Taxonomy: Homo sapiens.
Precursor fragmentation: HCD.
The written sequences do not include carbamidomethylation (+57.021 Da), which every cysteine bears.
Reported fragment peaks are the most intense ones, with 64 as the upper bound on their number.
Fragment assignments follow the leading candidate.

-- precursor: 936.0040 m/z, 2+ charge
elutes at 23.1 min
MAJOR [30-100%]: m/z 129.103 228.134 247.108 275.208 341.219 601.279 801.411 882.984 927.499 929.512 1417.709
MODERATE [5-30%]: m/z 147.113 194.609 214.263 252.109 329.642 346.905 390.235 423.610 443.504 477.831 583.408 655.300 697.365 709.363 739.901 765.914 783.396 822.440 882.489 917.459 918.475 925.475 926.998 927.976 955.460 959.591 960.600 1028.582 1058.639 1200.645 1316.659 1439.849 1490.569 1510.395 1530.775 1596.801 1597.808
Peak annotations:
ion	m/z
y1-H2O	129.103
y1	147.113
b2	228.134
y2	275.208
b3	341.219
y3	390.235
b6-H2O	697.365
y12^2	709.363
y13^2	765.914
y7-H2O	783.396
y7	801.411
y14^2	822.440
b8-NH3	925.475
precursor-H2O^2	926.998
precursor-NH3^2	927.499
y8	929.512
y9	1028.582
y11	1316.659
y12	1417.709
y13	1530.775
b14	1596.801
b14 M+1	1597.808
Best hit: LNLLTCQVKPNAEDKK
Certainty: very high
Mods: only the fixed ones; Chemical formula: C80H139N23O26S; Monoisotopic mass: 1869.9982 Da; Share of listed intensity explained: 67%; Bonds covered: 10 of 15; From protein: Arf-GAP with SH3 domain, ANK repeat and PH domain-containing protein 1 (ASAP1, Q9ULH1); Location: 368-383; Species: Homo sapiens; Measured neutral mass: 1869.993 Da